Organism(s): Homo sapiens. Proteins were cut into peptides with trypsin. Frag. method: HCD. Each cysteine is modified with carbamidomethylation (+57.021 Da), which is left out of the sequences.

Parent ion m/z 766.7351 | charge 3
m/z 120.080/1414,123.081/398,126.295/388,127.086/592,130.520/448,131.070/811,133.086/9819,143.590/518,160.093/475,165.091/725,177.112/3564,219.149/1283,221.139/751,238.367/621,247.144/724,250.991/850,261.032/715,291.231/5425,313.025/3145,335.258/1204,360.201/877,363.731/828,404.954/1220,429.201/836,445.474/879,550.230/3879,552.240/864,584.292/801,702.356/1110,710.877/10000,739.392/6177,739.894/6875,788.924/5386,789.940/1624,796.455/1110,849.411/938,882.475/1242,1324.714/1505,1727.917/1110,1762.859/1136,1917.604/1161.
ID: VFNSSSVVGPPETSLHTVVQGR isolated at M+1
How sure: 90%
PTMs: none; Backbone bonds with an ion: 6 of 21; Protein: F-box only protein 42 (FBXO42, Q6P3S6); Location: 664-685; Taxon: Homo sapiens; Measured neutral mass: 2297.183 Da (M+1 peak); Residues whose order the peaks leave open: V1-F2, N3-V7, P10-L15, H16-V19, Q20-R22
Peak labels: imm. F = 120.080; a2 = 219.149; b2 = 247.144; y3 = 360.201; y13-17(2+) = 702.356; y13(2+) = 710.877; y14(2+) = 739.392; y14(2+)+i = 739.894; y15(2+) = 788.924; y7 = 796.455